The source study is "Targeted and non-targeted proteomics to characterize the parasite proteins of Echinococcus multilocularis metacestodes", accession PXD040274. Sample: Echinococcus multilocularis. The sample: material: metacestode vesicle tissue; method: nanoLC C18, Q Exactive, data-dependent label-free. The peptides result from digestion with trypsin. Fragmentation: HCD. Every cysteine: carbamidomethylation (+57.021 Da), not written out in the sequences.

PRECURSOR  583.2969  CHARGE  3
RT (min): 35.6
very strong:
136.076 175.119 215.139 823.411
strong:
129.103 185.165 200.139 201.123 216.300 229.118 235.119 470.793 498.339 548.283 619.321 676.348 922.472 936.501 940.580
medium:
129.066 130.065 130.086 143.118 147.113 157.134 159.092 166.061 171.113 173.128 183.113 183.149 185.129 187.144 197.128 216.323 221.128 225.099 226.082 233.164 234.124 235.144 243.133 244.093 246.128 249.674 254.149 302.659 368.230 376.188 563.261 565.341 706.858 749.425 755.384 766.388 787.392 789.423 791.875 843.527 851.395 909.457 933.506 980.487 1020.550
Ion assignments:
ion	m/z
y1	175.12
y4	548.28
y5	676.35
b13(2+)	787.39
a2	246.13
Candidate: LCNSIINEKQPFER (confidence 60%); alternatively other (confidence 40%)
Neutral mass: 1746.869 Da